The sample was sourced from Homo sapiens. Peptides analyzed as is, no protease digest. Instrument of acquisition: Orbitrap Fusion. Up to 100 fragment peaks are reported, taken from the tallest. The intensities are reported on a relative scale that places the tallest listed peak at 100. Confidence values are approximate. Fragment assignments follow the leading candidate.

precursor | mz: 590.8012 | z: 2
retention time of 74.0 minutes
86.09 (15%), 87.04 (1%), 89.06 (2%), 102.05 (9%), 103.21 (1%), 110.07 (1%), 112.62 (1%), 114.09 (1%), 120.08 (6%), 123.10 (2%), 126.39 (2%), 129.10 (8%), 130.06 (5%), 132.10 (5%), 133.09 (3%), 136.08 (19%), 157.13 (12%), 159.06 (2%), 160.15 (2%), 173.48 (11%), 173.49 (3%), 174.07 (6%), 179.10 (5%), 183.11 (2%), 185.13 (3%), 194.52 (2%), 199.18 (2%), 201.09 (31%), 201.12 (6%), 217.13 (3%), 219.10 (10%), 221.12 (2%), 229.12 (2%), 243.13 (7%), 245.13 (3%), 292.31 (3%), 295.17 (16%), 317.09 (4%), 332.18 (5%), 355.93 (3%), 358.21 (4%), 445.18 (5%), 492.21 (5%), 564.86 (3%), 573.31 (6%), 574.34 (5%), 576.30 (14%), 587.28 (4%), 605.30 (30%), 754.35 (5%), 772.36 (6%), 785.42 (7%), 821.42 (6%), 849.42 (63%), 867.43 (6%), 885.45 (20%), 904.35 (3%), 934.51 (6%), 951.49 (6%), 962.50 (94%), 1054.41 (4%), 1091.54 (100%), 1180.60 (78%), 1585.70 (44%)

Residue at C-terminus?
Alanine [A].

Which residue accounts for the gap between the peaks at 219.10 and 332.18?
The residue mass of leucine or isoleucine (L/I) is 113.08, which matches the gap of 113.08.

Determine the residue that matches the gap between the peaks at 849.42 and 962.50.
With a residue mass of 113.08, leucine or isoleucine (L/I) matches the gap of 113.08.

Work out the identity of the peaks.
ion	m/z
E immonium	102.05
F immonium	120.08
y2-18	201.09
DL-28 internal	201.12
PF-28 internal	217.13
y2	219.10
DL internal	229.12
LE internal	243.13
PF internal	245.13
y3	332.18
LPF internal	358.21
b4	492.21
y5	576.30
b5-18	587.28
b5	605.30
b7-64	785.42
a7	821.42
b7	849.42
a8	934.51
b8	962.50
b9	1091.54
p	1180.60

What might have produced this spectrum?
KTM[Oxidation]DLPFLEA, probability 0.99

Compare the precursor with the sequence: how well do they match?
m/z (calc) = 590.7996; error = +2.8 ppm.

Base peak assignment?
The ion b9 accounts for m/z 1091.54: the first 9 residues (KTMDLPFLE), charge 1+.

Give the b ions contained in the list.
b4, b5, b7, b8 and b9.

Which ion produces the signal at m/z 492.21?
It is b4 at m/z 492.21: the first 4 residues (KTMD), charge 1+.